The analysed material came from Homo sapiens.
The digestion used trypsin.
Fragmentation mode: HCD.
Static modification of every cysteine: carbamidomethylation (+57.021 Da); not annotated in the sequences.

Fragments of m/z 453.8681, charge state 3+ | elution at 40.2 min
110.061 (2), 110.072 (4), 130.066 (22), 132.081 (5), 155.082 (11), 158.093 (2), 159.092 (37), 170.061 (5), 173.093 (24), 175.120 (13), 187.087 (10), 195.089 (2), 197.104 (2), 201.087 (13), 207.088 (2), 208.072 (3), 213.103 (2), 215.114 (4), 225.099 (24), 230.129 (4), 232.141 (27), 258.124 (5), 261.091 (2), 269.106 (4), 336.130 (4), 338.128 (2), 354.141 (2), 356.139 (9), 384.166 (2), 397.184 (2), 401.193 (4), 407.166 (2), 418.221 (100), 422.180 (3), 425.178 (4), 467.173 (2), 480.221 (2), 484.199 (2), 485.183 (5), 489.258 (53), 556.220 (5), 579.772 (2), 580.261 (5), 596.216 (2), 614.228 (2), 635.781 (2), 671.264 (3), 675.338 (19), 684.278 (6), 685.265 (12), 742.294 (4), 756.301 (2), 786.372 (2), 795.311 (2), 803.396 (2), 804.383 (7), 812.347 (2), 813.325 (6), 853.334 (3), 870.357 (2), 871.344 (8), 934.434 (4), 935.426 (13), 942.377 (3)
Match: AESHMQ[Deamidated]WAWGR, confident
Mods: deamidation on Q6
Chemical formula: C60H82N18O17S
Calculated mass: 1358.5826 Da
Mass error: -0.1 ppm
Backbone bonds with an ion: 8 of 10
Neutral mass: 1358.582 Da
Order not shown by the fragments: A1-E2, S3-H4
Marked peaks:
m/z 110.072: imm(H)
m/z 158.093: y1-NH3
m/z 159.092: imm(W)
m/z 173.093: a2
m/z 175.120: y1
m/z 197.104: int(SH-CO)
m/z 201.087: b2
m/z 207.088: int(SH-H2O)
m/z 215.114: y2-NH3
m/z 225.099: int(SH)
m/z 230.129: int(WA-CO)
m/z 232.141: y2
m/z 258.124: int(WA)
m/z 261.091: int(MQ[Deamidated])
m/z 269.106: int(HM)
m/z 336.130: int(ESH-H2O)
m/z 338.128: int(SHM-H2O)
m/z 354.141: int(ESH)
m/z 356.139: int(SHM)
m/z 397.184: a4
m/z 401.193: y3-NH3
m/z 407.166: b4-H2O
m/z 418.221: y3
m/z 425.178: b4
m/z 485.183: int(ESHM)
m/z 489.258: y4
m/z 556.220: b5
m/z 580.261: y9^2
m/z 635.781: y10-H2O^2
m/z 675.338: y5
m/z 685.265: b6
m/z 804.383: y6
m/z 853.334: b7-H2O
m/z 871.344: b7
m/z 935.426: y7
m/z 942.377: b8